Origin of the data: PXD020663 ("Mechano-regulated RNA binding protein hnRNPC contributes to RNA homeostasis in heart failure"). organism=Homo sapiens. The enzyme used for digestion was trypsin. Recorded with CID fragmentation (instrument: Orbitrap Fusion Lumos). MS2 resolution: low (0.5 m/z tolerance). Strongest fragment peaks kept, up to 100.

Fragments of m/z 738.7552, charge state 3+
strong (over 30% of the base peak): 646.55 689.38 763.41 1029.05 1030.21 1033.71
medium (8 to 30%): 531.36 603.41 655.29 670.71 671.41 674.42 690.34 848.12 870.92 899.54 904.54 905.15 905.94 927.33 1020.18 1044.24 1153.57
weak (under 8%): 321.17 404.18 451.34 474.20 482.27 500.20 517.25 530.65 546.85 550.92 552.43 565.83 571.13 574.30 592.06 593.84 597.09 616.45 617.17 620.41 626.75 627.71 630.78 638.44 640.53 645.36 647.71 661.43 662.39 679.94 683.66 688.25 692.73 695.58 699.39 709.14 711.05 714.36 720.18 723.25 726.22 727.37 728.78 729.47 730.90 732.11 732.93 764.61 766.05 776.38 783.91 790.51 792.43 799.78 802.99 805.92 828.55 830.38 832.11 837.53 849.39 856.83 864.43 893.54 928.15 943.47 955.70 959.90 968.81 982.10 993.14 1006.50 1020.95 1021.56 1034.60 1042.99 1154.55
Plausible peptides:
1. [TMTpro]-VLGDSERPLLVQELWR, almost certain, 99%
Monoisotopic mass: 2213.2493 Da; Error: -2.5 ppm; Matched intensity: 42%; Cleavages seen: 11 of 15; Order not shown by the fragments: S5-E6, P8-L9, V11-Q12, W15-R16
Fragment annotation: 474.20: y3+, 603.41: y4+, 830.38: y6+, 943.47: y7+, 1153.57: y9+, 655.29: y10++, 763.41: y12++, 905.94: y15++, 404.18: b1+, 517.25: b2+, 574.30: b3+, 689.38: b4+, 531.36: b7++, 870.92: b13++, 927.33: b14++, 646.55: y10-H2O++, 671.41: b4-H2O+, 690.34: b4+ isotope, 1154.55: y9+ isotope